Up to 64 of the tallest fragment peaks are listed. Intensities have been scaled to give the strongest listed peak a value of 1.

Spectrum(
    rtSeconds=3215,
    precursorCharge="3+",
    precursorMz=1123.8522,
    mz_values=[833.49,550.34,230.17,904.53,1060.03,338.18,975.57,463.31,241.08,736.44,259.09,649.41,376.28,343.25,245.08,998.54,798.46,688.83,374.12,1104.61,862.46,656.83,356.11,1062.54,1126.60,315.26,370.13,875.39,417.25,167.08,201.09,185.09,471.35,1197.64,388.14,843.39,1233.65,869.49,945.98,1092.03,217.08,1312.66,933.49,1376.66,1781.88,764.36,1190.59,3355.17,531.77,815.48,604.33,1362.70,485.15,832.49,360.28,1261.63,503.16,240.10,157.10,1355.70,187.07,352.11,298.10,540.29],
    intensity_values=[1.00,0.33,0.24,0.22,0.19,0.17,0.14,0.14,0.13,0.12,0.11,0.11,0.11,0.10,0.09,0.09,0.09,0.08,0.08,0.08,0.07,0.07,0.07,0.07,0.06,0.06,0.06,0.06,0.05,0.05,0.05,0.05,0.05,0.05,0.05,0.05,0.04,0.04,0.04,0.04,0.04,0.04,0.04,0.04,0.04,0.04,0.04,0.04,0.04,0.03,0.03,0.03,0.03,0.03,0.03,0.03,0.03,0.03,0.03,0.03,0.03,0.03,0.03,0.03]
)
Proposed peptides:
  IK(tmt)M(ox)EDAEQADEEDEEEEEAAPSVSSK(tmt), probability 99%
Elemental formula: C132[13C]8H223N31[15N]2O60S; Calculated mass: 3368.5343 Da; Error: +0.1 ppm; Order not fixed by the main ion series: I1-K2, M3-D5, E11-D13
Assigned peaks:
* 376.28 = y1+
* 463.31 = y2+
* 550.34 = y3+
* 649.41 = y4+
* 736.44 = y5+
* 833.49 = y6+
* 417.25 = y6++
* 904.53 = y7+
* 975.57 = y8+
* 1104.61 = y9+
* 1233.65 = y10+
* 1362.70 = y11+
* 471.35 = b2+
* 862.46 = b5+
* 933.49 = b6+
* 1062.54 = b7+
* 531.77 = b7++
* 1190.59 = b8+
* 1261.63 = b9+
* 1376.66 = b10+
* 688.83 = b10++
* 875.39 = b13++
* 815.48 = y6-H2O+
* 798.46 = b5-CH4SO+
* 869.49 = b6-CH4SO+
* 998.54 = b7-CH4SO+
* 1126.60 = b8-CH4SO+
* 1197.64 = b9-CH4SO+
* 1312.66 = b10-CH4SO+
* 157.10 = PS-CO internal
* 167.08 = PS-H2O internal
* 185.09 = PS internal
* 187.07 = DA internal
* 201.09 = AE internal
* 217.08 = ED-CO internal
* 241.08 = EE-H2O internal
* 245.08 = ED internal
* 259.09 = EE internal
* 356.11 = DEE-H2O internal
* 370.13 = EEE-H2O internal
* 374.12 = DEE internal
* 388.14 = EEE internal
* 503.16 = EEDE internal
* 230.17 = tag ion

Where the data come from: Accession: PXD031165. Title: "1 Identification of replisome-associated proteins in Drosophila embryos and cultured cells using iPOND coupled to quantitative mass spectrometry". Sample: Drosophila melanogaster. The sample: extract: iPOND streptavidin pull-down of EdU-labelled nascent chromatin; multiplexed conditions: EdU pulse and thymidine chase replicates. The peptides come from proteins digested with trypsin. The spectra were recorded with HCD fragmentation.